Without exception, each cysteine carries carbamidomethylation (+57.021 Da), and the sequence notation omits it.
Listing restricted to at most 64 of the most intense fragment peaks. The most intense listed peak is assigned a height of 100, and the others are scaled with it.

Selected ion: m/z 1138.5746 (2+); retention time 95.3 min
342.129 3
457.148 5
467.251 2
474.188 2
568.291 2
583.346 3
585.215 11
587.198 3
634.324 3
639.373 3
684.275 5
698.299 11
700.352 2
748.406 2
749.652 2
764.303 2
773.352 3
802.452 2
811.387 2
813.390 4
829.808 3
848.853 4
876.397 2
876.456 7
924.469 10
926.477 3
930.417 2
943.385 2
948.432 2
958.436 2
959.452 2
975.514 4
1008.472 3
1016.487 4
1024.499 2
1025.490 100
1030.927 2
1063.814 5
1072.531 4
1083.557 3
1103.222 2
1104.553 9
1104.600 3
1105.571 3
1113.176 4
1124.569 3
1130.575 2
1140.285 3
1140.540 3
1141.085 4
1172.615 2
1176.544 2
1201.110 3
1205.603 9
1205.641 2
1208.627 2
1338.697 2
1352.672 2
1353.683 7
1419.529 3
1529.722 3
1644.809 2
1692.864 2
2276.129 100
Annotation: 342.129: int. PED, 568.291: b5, 585.215: int. PEDDQ, 634.324: y5, 698.299: int. PEDDQI, 811.387: b7, 876.456: y7, 924.469: b8, 975.514: y8, 1016.487: y17-H2O²⁺, 1025.490: y17²⁺, 1104.553: y9, 1205.603: y10, 1352.672: y11, 1529.722: b13, 2276.129: prec
Best candidate: LIPEDDQIFTEVELNMLEK
Estimated probability: 0.99
Could also be: -
Mods: none; Formula: C101H162N22O35S; Matched intensity: 68%; Protein: Hypoxia up-regulated protein 1 (hyou1, A0A8D0CW97); Neutral mass: 2275.135 Da

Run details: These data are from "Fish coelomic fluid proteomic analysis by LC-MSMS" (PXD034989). Proteolysis was carried out with trypsin. Instrument: timsTOF Pro.